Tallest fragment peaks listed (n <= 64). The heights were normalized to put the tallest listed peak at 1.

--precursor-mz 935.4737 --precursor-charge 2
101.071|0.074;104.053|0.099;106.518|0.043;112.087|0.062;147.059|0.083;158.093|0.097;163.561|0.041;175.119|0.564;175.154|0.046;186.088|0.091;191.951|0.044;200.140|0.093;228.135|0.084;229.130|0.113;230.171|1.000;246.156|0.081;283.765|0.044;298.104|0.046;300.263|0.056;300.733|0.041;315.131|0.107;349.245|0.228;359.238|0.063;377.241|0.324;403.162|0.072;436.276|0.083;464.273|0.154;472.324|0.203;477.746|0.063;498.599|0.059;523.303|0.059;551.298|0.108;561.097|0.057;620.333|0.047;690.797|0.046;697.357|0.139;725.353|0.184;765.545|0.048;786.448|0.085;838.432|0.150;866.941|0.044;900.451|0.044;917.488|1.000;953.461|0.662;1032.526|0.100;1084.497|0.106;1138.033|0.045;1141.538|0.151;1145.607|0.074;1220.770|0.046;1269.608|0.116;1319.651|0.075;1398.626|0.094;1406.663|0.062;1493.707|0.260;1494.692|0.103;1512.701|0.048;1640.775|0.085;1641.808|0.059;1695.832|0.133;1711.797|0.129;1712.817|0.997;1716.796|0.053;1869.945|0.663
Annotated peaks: 175.119 y1, 246.156 y2, 359.238 y3, 472.324 y4, 786.448 y7, 917.488 y8, 1032.526 y9, 1145.607 y10, 1319.651 y11, 1406.663 y12, 1493.707 y13, 377.241 b1, 464.273 b2, 551.298 b3, 725.353 b4, 838.432 b5, 953.461 b6, 1084.497 b7, 1141.538 b8, 1398.626 b10, 1695.832 b13, 158.093 y1-17, 229.130 y2-17, 900.451 y8-17, 1494.692 b11-17, 349.245 a1, 436.276 a2, 523.303 a3, 697.357 a4, 1869.945 prec, 186.088 int GQ, 315.131 int GQE, 403.162 int C(+71.04)ID, 101.071 imm Q, 104.053 imm M, 112.087 imm R-17, 230.171 tag ion
Rank 1: (+229.16)-FSSC(+71.04)IDMGQELLAR [0.99]
Chemical formula: C77[13C]4H133N20[15N]O25S2; Theoretical neutral mass: 1868.9327 Da; Backbone bonds with an ion: 12 of 13; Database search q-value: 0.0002; Source protein: Spectrin beta chain (Sptbn2, Q68FG2); Location: 1963-1976; Species: Mus musculus; Neutral mass: 1868.933 Da

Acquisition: Sampled organism(s): Mus musculus. Experimental condition: material: brain myelin; mixed conditions: wild type and FA2H knockout at 6, 13 and 17 months. The protease here was trypsin. The instrument was LTQ Orbitrap Velos. Processing: isotope clusters collapsed and converted to charge 1; other peaks left as measured.